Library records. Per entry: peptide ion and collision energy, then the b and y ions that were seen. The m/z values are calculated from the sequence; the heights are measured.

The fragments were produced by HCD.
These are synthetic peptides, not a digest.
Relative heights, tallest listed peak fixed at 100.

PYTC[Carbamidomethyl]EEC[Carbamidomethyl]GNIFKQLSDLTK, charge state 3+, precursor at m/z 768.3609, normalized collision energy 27
147.113 : 18 y1
248.160 : 18 y2
261.123 : 57 b2
361.245 : 20 y3
362.171 : 20 b3
466.774 : 7 y8++
476.271 : 7 y4
522.202 : 5 b4
540.308 : 7 y9++
563.304 : 16 y5
651.244 : 7 b5
676.388 : 11 y6
780.287 : 9 b6
804.446 : 23 y7
814.348 : 2 b13++
826.919 : 16 y14++
891.441 : 18 y15++
932.541 : 18 y8
940.318 : 5 b7
971.456 : 34 y16++
1021.980 : 100 y17++
1079.609 : 18 y9
1103.511 : 27 y18++
1111.382 : 14 b9
1224.466 : 7 b10
1371.534 : 2 b11

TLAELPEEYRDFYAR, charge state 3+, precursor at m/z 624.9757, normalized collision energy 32
175.119 : 5 y1
215.139 : 20 b2
286.176 : 4 b3
415.219 : 2 b4
495.743 : 5 y7++
556.288 : 8 y4
560.265 : 3 y8++
671.315 : 1 y5
673.312 : 34 y10++
729.854 : 24 y11++
794.376 : 21 y12++
829.894 : 100 y13++
886.436 : 3 y14++

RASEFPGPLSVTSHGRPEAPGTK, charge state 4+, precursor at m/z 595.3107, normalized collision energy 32
147.113 : 9 y1
248.160 : 3 y2
296.148 : 2 b5++
344.674 : 4 b6++
373.185 : 7 b7++
402.235 : 15 y4
413.214 : 3 y12+++
421.711 : 8 b8++
444.220 : 42 b4
446.237 : 3 y13+++
456.749 : 2 y9++
473.272 : 7 y5
475.248 : 3 y14+++
512.943 : 2 y15+++
521.769 : 4 b10++
525.278 : 13 y10++
545.293 : 35 y16+++
564.301 : 6 y17+++
568.794 : 14 y11++
571.304 : 2 b11++
591.289 : 83 b5
596.651 : 21 y18+++
602.314 : 2 y6
619.318 : 45 y12++
668.852 : 24 y13++
699.367 : 5 y7
712.368 : 100 y14++
745.363 : 98 b7
768.910 : 30 y15++
817.436 : 32 y16++
845.947 : 34 y17++
894.474 : 10 y18++
912.490 : 7 y9
955.500 : 3 b9
1042.532 : 2 b10
1049.549 : 2 y10
1237.628 : 3 y12

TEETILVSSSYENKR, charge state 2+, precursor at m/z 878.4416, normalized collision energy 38
175.119 : 33 y1
231.098 : 69 b2
303.214 : 6 y2
360.140 : 29 b3
417.257 : 14 y3
461.188 : 27 b4
485.733 : 2 y8++
535.267 : 2 y9++
574.272 : 7 b5
591.809 : 2 y10++
687.356 : 3 b6
709.363 : 6 y5
791.386 : 3 b14++
796.395 : 10 y6
883.427 : 22 y7
970.459 : 100 y8
1069.527 : 69 y9
1182.611 : 74 y10
1295.695 : 17 y11
1396.743 : 10 y12
1525.786 : 5 y13

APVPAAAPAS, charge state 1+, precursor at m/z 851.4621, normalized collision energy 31
169.097 : 55 b2
268.166 : 22 b3
274.140 : 88 y3
345.177 : 31 y4
365.218 : 21 b4
436.255 : 35 b5
507.293 : 62 b6
578.330 : 100 b7
584.304 : 98 y7
746.420 : 10 b9

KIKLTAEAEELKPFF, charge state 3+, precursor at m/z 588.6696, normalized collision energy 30
166.086 : 100 y1
242.186 : 32 b2
313.155 : 17 y2
328.229 : 8 b6++
370.281 : 4 b3
392.750 : 18 b7++
410.207 : 90 y3
428.269 : 21 b8++
483.365 : 6 b4
492.790 : 19 b9++
538.302 : 45 y4
557.311 : 18 b10++
584.413 : 9 b5
613.853 : 4 b11++
651.386 : 36 y5
655.450 : 18 b6
761.911 : 5 y13++
780.429 : 42 y6
784.493 : 30 b7
799.961 : 18 b14++
818.453 : 3 y14++
855.530 : 22 b8
909.472 : 27 y7
980.509 : 18 y8
984.572 : 9 b9
1113.615 : 9 b10
1226.699 : 8 b11

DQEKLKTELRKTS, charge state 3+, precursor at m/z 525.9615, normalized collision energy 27
106.050 : 12 y1
207.098 : 6 y2
244.093 : 38 b2
302.692 : 28 y5++
371.708 : 3 b6++
373.135 : 12 b3
417.738 : 28 y7++
422.232 : 9 b7++
481.785 : 16 y8++
486.753 : 6 b8++
491.294 : 28 y4
501.230 : 6 b4
538.327 : 31 y9++
602.375 : 38 y10++
604.378 : 12 y5
614.314 : 6 b5
621.346 : 6 b10++
666.896 : 100 y11++
685.394 : 16 b11++
730.925 : 6 y12++
733.420 : 9 y6
735.917 : 6 b12++
742.409 : 6 b6
834.468 : 16 y7
972.500 : 6 b8

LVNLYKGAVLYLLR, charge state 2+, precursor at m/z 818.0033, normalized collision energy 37
175.119 : 21 y1
213.160 : 28 b2
288.203 : 6 y2
327.203 : 78 b3
401.287 : 5 y3
440.287 : 10 b4
516.832 : 7 y9++
564.350 : 7 y4
598.364 : 1 y10++
603.350 : 2 b5
677.434 : 13 y5
711.927 : 6 y12++
776.503 : 10 y6
788.466 : 1 b7
847.540 : 14 y7
904.561 : 100 y8
1032.656 : 59 y9
1195.720 : 47 y10
1308.804 : 8 y11
1422.847 : 9 y12

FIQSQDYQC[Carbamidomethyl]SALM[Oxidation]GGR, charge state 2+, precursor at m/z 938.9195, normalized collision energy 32
175.119 : 16 y1
232.140 : 15 y2
261.160 : 77 b2
289.162 : 95 y3
389.218 : 75 b3
436.197 : 63 y4
476.250 : 18 b4
549.281 : 45 y5
620.318 : 35 y6
707.350 : 62 y7
719.336 : 8 b6
808.843 : 3 y14++
867.381 : 100 y8
882.399 : 4 b7
995.440 : 81 y9
1010.458 : 3 b8
1158.503 : 71 y10
1273.530 : 79 y11
1401.589 : 36 y12
1488.621 : 85 y13
1616.679 : 14 y14

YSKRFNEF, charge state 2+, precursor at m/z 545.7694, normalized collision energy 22
166.086 : 15 y1
251.103 : 10 b2
295.129 : 4 y2
398.709 : 5 b6++
420.722 : 19 y6++
463.230 : 100 b7++
464.238 : 26 y7++
535.299 : 4 b4
682.367 : 5 b5
712.341 : 12 y5
796.410 : 15 b6
840.436 : 17 y6
925.453 : 12 b7
927.468 : 9 y7

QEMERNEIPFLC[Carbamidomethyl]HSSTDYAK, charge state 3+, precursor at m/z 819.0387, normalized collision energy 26
147.113 : 17 y1
381.213 : 33 y3
459.193 : 33 b7++
713.327 : 100 y12++
771.352 : 33 y7
908.411 : 17 y8
917.378 : 33 b7
1030.462 : 67 b8
1037.952 : 50 b17++
1068.442 : 33 y9
1155.002 : 17 b19++

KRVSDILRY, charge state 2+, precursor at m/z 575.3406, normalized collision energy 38
182.081 : 65 y1
285.203 : 16 b2
293.669 : 9 b5++
338.182 : 10 y2
350.211 : 10 b6++
384.272 : 5 b3
484.804 : 11 b8++
564.350 : 54 y4
586.331 : 100 b5
699.415 : 34 b6
766.409 : 19 y6
812.499 : 18 b7
865.478 : 34 y7

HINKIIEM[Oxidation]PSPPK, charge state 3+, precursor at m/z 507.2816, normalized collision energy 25
147.113 : 22 y1
171.113 : 7 y3++
244.166 : 37 y2
251.150 : 46 b2
263.155 : 9 y5++
303.690 : 27 b5++
336.673 : 7 y6++
341.218 : 88 y3
360.232 : 31 b6++
365.193 : 4 b3
401.194 : 6 y7++
424.753 : 19 b7++
428.250 : 9 y4
457.736 : 15 y8++
493.288 : 33 b4
498.271 : 80 b8++
514.278 : 5 y9++
525.303 : 79 y5
546.797 : 5 b9++
578.326 : 4 y10++
590.313 : 100 b10++
606.372 : 19 b5
635.347 : 65 y11++
638.840 : 31 b11++
672.339 : 27 y6
687.366 : 5 b12++
691.889 : 41 y12++
719.456 : 11 b6
801.381 : 42 y7
848.499 : 7 b7
914.465 : 32 y8
995.534 : 6 b8
1027.549 : 7 y9

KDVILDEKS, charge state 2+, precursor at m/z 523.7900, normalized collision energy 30
106.050 : 26 y1
234.145 : 57 y2
244.129 : 52 b2
343.198 : 57 b3
363.187 : 100 y3
456.282 : 61 b4
478.214 : 39 y4
569.366 : 43 b5
591.298 : 57 y5
684.393 : 100 b6
704.383 : 43 y6
803.451 : 39 y7
813.435 : 70 b7
918.478 : 74 y8
941.530 : 9 b8